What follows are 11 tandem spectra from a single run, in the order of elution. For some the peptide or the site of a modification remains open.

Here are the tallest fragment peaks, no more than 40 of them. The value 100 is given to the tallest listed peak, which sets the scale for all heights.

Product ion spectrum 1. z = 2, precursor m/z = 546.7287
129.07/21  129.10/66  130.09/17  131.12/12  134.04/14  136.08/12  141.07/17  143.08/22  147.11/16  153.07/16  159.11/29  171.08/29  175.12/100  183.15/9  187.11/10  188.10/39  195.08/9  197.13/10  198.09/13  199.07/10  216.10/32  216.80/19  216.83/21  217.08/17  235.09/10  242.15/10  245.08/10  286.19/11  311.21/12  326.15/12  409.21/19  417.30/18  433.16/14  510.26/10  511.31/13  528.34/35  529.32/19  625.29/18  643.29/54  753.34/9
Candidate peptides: not identified

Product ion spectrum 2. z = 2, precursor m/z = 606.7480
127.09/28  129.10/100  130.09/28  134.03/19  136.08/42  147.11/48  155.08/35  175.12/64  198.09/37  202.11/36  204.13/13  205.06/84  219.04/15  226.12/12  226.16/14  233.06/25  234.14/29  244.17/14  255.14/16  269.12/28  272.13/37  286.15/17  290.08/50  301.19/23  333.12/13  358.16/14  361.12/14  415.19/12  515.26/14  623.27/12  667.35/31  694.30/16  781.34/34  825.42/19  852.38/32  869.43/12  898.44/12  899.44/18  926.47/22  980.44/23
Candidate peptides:
  AC[+58.0055]GAASAC[+58.0055]EVSK 90%
Annotation:
127.09/28 [unknown]  129.10/100 [y1-H2O]  130.09/28 [y1-NH3]  134.03/19 [unknown]  136.08/42 [unknown]  147.11/48 [y1]  155.08/35 [unknown]  175.12/64 [unknown]  198.09/37 [unknown]  202.11/36 [unknown]  204.13/13 [unknown]  205.06/84 [a2]  219.04/15 [unknown]  226.12/12 [unknown]  226.16/14 [unknown]  233.06/25 [b2]  234.14/29 [y2]  244.17/14 [unknown]  255.14/16 [unknown]  269.12/28 [unknown]  272.13/37 [unknown]  286.15/17 [unknown]  290.08/50 [b3]  301.19/23 [unknown]  333.12/13 [a4]  358.16/14 [unknown]  361.12/14 [b4]  415.19/12 [unknown]  515.26/14 [unknown]  623.27/12 [y5]  667.35/31 [unknown]  694.30/16 [y6]  781.34/34 [y7]  825.42/19 [unknown]  852.38/32 [y8]  869.43/12 [unknown]  898.44/12 [unknown]  899.44/18 [unknown]  926.47/22 [unknown]  980.44/23 [y10]

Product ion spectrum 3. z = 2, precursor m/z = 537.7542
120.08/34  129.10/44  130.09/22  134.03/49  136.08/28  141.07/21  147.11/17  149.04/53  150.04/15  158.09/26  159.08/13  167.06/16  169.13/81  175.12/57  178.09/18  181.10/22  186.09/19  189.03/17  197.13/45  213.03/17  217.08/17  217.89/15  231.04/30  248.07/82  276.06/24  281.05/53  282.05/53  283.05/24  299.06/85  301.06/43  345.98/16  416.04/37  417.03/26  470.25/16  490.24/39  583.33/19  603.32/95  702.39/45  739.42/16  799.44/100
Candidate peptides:
  NC[+58.0055]PVINNSR 90%
Annotation:
120.08/34 [unknown]  129.10/44 [unknown]  130.09/22 [unknown]  134.03/49 [unknown]  136.08/28 [unknown]  141.07/21 [unknown]  147.11/17 [unknown]  149.04/53 [unknown]  150.04/15 [unknown]  158.09/26 [y1-NH3]  159.08/13 [unknown]  167.06/16 [unknown]  169.13/81 [unknown]  175.12/57 [y1]  178.09/18 [unknown]  181.10/22 [unknown]  186.09/19 [unknown]  189.03/17 [unknown]  197.13/45 [unknown]  213.03/17 [unknown]  217.08/17 [unknown]  217.89/15 [unknown]  231.04/30 [unknown]  248.07/82 [a2]  276.06/24 [b2]  281.05/53 [unknown]  282.05/53 [unknown]  283.05/24 [unknown]  299.06/85 [unknown]  301.06/43 [unknown]  345.98/16 [unknown]  416.04/37 [unknown]  417.03/26 [unknown]  470.25/16 [unknown]  490.24/39 [y4]  583.33/19 [unknown]  603.32/95 [y5]  702.39/45 [y6]  739.42/16 [unknown]  799.44/100 [y7]

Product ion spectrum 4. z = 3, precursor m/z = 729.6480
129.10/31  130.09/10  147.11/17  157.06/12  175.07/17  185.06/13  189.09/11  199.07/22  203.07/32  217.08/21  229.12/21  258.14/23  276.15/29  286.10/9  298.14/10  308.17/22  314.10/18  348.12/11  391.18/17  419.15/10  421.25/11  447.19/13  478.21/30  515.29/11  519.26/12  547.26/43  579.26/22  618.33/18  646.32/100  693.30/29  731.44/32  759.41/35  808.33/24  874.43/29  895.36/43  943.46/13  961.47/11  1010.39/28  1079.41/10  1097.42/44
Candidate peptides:
  KASC[+58.0055]VVIDSESDSDNTSDEK 90%
Annotation:
129.10/31 [y1-H2O]  130.09/10 [y1-NH3]  147.11/17 [y1]  157.06/12 [unknown]  175.07/17 [internal-DS-CO]  185.06/13 [internal-DS-H2O]  189.09/11 [internal-TS]  199.07/22 [internal-SE-H2O]  203.07/32 [internal-DS]  217.08/21 [internal-SE]  229.12/21 [internal-ID]  258.14/23 [y2-H2O]  276.15/29 [y2]  286.10/9 [unknown]  298.14/10 [unknown]  308.17/22 [unknown]  314.10/18 [unknown]  348.12/11 [internal-SC[+58.0055]V]  391.18/17 [y3]  419.15/10 [unknown]  421.25/11 [unknown]  447.19/13 [internal-SC[+58.0055]VV]  478.21/30 [y4]  515.29/11 [unknown]  519.26/12 [a5]  547.26/43 [b5]  579.26/22 [y5]  618.33/18 [a6]  646.32/100 [b6]  693.30/29 [y6]  731.44/32 [unknown]  759.41/35 [b7]  808.33/24 [y7]  874.43/29 [b8]  895.36/43 [y8]  943.46/13 [b9-H2O]  961.47/11 [b9]  1010.39/28 [y9]  1079.41/10 [y10-H2O]  1097.42/44 [y10]

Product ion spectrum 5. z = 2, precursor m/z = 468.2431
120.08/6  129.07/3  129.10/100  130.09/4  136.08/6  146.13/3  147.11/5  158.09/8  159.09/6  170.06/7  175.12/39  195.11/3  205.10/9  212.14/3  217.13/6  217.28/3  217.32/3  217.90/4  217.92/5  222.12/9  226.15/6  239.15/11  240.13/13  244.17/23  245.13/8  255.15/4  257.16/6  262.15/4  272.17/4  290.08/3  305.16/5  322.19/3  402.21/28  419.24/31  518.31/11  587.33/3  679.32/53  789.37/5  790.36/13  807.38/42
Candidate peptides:
  KQC[+58.0055]VPFR 90%
Annotation:
120.08/6 [imm(F)]  129.07/3 [unknown]  129.10/100 [unknown]  130.09/4 [unknown]  136.08/6 [unknown]  146.13/3 [unknown]  147.11/5 [unknown]  158.09/8 [y1-NH3]  159.09/6 [unknown]  170.06/7 [unknown]  175.12/39 [y1]  195.11/3 [unknown]  205.10/9 [unknown]  212.14/3 [unknown]  217.13/6 [internal-PF-CO]  217.28/3 [unknown]  217.32/3 [unknown]  217.90/4 [unknown]  217.92/5 [unknown]  222.12/9 [unknown]  226.15/6 [unknown]  239.15/11 [b2-H2O]  240.13/13 [b2-NH3]  244.17/23 [unknown]  245.13/8 [internal-PF]  255.15/4 [unknown]  257.16/6 [b2]  262.15/4 [unknown]  272.17/4 [unknown]  290.08/3 [internal-QC[+58.0055]]  305.16/5 [y2-NH3]  322.19/3 [y2]  402.21/28 [y3-NH3]  419.24/31 [y3]  518.31/11 [y4]  587.33/3 [unknown]  679.32/53 [y5]  789.37/5 [unknown]  790.36/13 [y6-NH3]  807.38/42 [y6]

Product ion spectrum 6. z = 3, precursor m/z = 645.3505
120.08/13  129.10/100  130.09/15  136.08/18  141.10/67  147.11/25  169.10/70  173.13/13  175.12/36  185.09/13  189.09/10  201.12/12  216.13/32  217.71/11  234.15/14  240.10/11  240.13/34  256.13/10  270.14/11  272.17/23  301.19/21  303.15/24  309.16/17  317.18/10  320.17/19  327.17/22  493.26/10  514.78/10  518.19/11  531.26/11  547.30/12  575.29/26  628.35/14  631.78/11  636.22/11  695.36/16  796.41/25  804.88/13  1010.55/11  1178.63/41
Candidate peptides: no confident match

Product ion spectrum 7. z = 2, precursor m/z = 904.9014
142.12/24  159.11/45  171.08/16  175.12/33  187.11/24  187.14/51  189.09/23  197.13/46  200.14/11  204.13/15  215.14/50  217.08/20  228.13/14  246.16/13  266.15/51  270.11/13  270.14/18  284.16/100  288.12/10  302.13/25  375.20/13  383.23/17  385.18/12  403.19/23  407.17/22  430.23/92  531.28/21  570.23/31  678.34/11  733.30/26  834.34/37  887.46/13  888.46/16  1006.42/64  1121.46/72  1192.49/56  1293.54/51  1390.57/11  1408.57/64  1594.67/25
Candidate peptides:
  ITSVDTADTATYYC[+58.0055]AR 90%
Annotation:
142.12/24 [unknown]  159.11/45 [internal-SV-CO]  171.08/16 [internal-TS-H2O]  175.12/33 [y1]  187.11/24 [internal-SV]  187.14/51 [a2]  189.09/23 [internal-TS]  197.13/46 [b2-H2O]  200.14/11 [unknown]  204.13/15 [unknown]  215.14/50 [b2]  217.08/20 [internal-DT]  228.13/14 [unknown]  246.16/13 [y2]  266.15/51 [unknown]  270.11/13 [internal-DTA-H2O]  270.14/18 [unknown]  284.16/100 [b3-H2O]  288.12/10 [internal-DTA]  302.13/25 [internal-SVD]  375.20/13 [unknown]  383.23/17 [b4-H2O]  385.18/12 [unknown]  403.19/23 [unknown]  407.17/22 [y3]  430.23/92 [unknown]  531.28/21 [unknown]  570.23/31 [y4]  678.34/11 [unknown]  733.30/26 [y5]  834.34/37 [y6]  887.46/13 [unknown]  888.46/16 [unknown]  1006.42/64 [y8]  1121.46/72 [y9]  1192.49/56 [y10]  1293.54/51 [y11]  1390.57/11 [y12-H2O]  1408.57/64 [y12]  1594.67/25 [y14]

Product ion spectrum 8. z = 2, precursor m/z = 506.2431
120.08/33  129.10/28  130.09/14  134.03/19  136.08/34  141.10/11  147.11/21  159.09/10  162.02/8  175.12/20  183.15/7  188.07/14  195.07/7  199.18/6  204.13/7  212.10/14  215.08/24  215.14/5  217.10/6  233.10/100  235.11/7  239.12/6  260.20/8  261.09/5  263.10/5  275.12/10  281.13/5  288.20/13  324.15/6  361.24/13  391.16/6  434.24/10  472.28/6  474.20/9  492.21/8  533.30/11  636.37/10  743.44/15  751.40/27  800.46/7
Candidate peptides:
  C[+58.0055]VDFQTLK 90%
Annotation:
120.08/33 [imm(F)]  129.10/28 [y1-H2O]  130.09/14 [y1-NH3]  134.03/19 [a1]  136.08/34 [unknown]  141.10/11 [unknown]  147.11/21 [y1]  159.09/10 [unknown]  162.02/8 [unknown]  175.12/20 [unknown]  183.15/7 [unknown]  188.07/14 [unknown]  195.07/7 [unknown]  199.18/6 [unknown]  204.13/7 [unknown]  212.10/14 [unknown]  215.08/24 [unknown]  215.14/5 [internal-TL]  217.10/6 [unknown]  233.10/100 [a2]  235.11/7 [internal-DF-CO]  239.12/6 [unknown]  260.20/8 [y2]  261.09/5 [b2]  263.10/5 [internal-DF]  275.12/10 [unknown]  281.13/5 [unknown]  288.20/13 [unknown]  324.15/6 [unknown]  361.24/13 [y3]  391.16/6 [internal-DFQ]  434.24/10 [unknown]  472.28/6 [y4-NH3]  474.20/9 [unknown]  492.21/8 [internal-DFQT]  533.30/11 [unknown]  636.37/10 [y5]  743.44/15 [unknown]  751.40/27 [y6]  800.46/7 [unknown]

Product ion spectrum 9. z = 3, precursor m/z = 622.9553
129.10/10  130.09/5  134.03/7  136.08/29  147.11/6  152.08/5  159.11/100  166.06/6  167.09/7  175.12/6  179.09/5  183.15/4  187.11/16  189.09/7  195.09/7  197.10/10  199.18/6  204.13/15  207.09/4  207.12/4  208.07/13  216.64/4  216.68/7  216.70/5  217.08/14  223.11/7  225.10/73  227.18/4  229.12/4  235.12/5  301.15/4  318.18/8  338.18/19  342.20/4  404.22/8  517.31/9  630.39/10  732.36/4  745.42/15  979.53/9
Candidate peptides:
  SHLLDC[+58.0055]C[+58.0055]PHDILAGTR 90%
Annotation:
129.10/10 [unknown]  130.09/5 [unknown]  134.03/7 [unknown]  136.08/29 [unknown]  147.11/6 [unknown]  152.08/5 [unknown]  159.11/100 [unknown]  166.06/6 [unknown]  167.09/7 [unknown]  175.12/6 [y1]  179.09/5 [unknown]  183.15/4 [unknown]  187.11/16 [unknown]  189.09/7 [unknown]  195.09/7 [unknown]  197.10/10 [a2]  199.18/6 [unknown]  204.13/15 [unknown]  207.09/4 [b2-H2O]  207.12/4 [unknown]  208.07/13 [unknown]  216.64/4 [unknown]  216.68/7 [unknown]  216.70/5 [unknown]  217.08/14 [unknown]  223.11/7 [unknown]  225.10/73 [b2]  227.18/4 [unknown]  229.12/4 [unknown]  235.12/5 [unknown]  301.15/4 [unknown]  318.18/8 [unknown]  338.18/19 [b3]  342.20/4 [internal-LLD]  404.22/8 [y4]  517.31/9 [y5]  630.39/10 [y6]  732.36/4 [unknown]  745.42/15 [y7]  979.53/9 [y9]

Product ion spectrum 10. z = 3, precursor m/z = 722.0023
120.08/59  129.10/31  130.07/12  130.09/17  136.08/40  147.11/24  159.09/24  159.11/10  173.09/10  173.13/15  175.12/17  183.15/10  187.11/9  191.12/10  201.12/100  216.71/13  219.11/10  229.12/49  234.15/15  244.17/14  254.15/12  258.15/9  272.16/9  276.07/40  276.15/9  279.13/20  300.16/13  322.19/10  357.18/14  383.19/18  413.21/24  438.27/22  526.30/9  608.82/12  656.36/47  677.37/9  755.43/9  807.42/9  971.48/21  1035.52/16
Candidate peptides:
  DLATVAFC[+58.0055]DAQSTQEIHEK 90%
Annotation:
120.08/59 [imm(F)]  129.10/31 [y1-H2O]  130.07/12 [unknown]  130.09/17 [y1-NH3]  136.08/40 [unknown]  147.11/24 [y1]  159.09/24 [unknown]  159.11/10 [unknown]  173.09/10 [internal-AT]  173.13/15 [unknown]  175.12/17 [unknown]  183.15/10 [unknown]  187.11/9 [unknown]  191.12/10 [internal-AF-CO]  201.12/100 [a2]  216.71/13 [unknown]  219.11/10 [internal-AF]  229.12/49 [b2]  234.15/15 [unknown]  244.17/14 [unknown]  254.15/12 [unknown]  258.15/9 [y2-H2O]  272.16/9 [a3]  276.07/40 [unknown]  276.15/9 [y2]  279.13/20 [unknown]  300.16/13 [b3]  322.19/10 [unknown]  357.18/14 [unknown]  383.19/18 [b4-H2O]  413.21/24 [y3]  438.27/22 [unknown]  526.30/9 [y4]  608.82/12 [unknown]  656.36/47 [unknown]  677.37/9 [unknown]  755.43/9 [unknown]  807.42/9 [unknown]  971.48/21 [y8]  1035.52/16 [unknown]

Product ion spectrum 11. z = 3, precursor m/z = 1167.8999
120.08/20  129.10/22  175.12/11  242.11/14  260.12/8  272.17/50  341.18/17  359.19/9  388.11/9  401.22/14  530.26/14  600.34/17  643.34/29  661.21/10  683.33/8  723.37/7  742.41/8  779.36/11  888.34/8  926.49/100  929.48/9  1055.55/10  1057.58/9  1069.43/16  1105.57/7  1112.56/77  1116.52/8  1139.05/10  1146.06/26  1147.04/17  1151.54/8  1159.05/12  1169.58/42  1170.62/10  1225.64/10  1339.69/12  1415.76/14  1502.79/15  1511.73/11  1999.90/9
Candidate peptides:
  SATVKPGTVGAAEFVSPC[+58.0055]ETGDNIGEPSVLEEPR 90%
Annotation:
120.08/20 [imm(F)]  129.10/22 [unknown]  175.12/11 [y1]  242.11/14 [b3-H2O]  260.12/8 [b3]  272.17/50 [y2]  341.18/17 [b4-H2O]  359.19/9 [b4]  388.11/9 [internal-PC[+58.0055]E]  401.22/14 [y3]  530.26/14 [y4]  600.34/17 [unknown]  643.34/29 [y5]  661.21/10 [internal-PC[+58.0055]ETGD]  683.33/8 [unknown]  723.37/7 [unknown]  742.41/8 [b8]  779.36/11 [unknown]  888.34/8 [unknown]  926.49/100 [y8]  929.48/9 [unknown]  1055.55/10 [y9]  1057.58/9 [unknown]  1069.43/16 [unknown]  1105.57/7 [unknown]  1112.56/77 [y10]  1116.52/8 [unknown]  1139.05/10 [unknown]  1146.06/26 [unknown]  1147.04/17 [unknown]  1151.54/8 [unknown]  1159.05/12 [unknown]  1169.58/42 [unknown]  1170.62/10 [unknown]  1225.64/10 [y11]  1339.69/12 [y12]  1415.76/14 [b15]  1502.79/15 [b16]  1511.73/11 [y14]  1999.90/9 [y18]

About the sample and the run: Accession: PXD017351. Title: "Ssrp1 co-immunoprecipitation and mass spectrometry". Organism of origin: Mus musculus. The study asks how the histone H2A/H2B chaperone FACT silences endogenous retroviruses in mouse embryonic stem cells. To find Ssrp1 interaction partners, HA-tagged Ssrp1 was immunoprecipitated from mouse embryonic stem cells and compared with cells expressing the HA tag alone. The sample: strain: E14 embryonic stem cells; material: cells; treatment: control: 3HA tag only (empty pCAG-3HA); extract: anti-HA immunoprecipitation. Proteins were proteolysed with trypsin. These are HCD spectra acquired on Q Exactive.